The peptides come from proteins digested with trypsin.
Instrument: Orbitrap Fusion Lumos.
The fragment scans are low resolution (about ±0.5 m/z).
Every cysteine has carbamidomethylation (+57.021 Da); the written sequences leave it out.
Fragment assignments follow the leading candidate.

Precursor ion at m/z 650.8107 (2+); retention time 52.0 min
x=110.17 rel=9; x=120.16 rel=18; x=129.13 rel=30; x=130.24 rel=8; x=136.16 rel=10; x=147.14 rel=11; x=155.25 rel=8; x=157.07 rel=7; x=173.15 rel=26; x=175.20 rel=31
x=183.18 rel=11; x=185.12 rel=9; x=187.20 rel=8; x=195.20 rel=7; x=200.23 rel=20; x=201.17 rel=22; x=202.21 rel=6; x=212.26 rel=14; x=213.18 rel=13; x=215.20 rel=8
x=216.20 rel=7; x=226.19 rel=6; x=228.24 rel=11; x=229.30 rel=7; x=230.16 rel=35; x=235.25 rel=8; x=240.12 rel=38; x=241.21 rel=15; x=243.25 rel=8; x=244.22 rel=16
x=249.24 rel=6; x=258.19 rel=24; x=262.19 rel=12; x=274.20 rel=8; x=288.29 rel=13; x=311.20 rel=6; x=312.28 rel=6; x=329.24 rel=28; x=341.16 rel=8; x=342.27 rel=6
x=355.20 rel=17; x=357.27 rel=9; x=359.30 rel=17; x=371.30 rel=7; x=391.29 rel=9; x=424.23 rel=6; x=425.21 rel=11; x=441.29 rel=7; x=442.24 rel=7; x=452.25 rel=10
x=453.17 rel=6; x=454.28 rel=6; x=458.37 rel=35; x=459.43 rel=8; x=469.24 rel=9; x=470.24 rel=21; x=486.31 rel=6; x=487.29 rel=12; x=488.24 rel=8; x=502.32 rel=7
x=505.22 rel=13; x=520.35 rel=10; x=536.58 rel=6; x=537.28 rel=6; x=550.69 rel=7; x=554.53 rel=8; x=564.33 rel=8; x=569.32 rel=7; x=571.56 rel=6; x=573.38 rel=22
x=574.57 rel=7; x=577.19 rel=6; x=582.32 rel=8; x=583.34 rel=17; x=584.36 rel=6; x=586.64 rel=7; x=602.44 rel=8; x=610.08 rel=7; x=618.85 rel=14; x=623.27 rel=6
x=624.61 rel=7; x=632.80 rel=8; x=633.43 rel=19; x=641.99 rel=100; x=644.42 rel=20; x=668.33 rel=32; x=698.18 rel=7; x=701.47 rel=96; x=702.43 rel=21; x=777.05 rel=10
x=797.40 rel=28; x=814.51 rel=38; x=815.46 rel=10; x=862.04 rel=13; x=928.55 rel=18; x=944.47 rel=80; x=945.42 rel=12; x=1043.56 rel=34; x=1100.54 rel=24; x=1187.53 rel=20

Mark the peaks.
120.16 (imm F), 136.16 (imm Y), 157.07 (y1-H2O+), 173.15 (a2+), 175.20 (y1+), 183.18 (b2-H2O+), 201.17 (b2+), 230.16 (a3+), 240.12 (b3-H2O+), 244.22 (y2-H2O+), 258.19 (b3+), 262.19 (y2+), 329.24 (a4+), 357.27 (b4+), 391.29 (y3+), 486.31 (b5-H2O+), 487.29 (y4-H2O+), 505.22 (y4+), 633.43 (b6+), 641.99 (p-H2O++), 668.33 (y5+), 797.40 (y6+), 944.47 (y7+), 945.42 (y7+ isotope), 1043.56 (y8+), 1100.54 (y9+), 1187.53 (y10+)

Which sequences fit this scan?
ISGVFEYNESR 0.99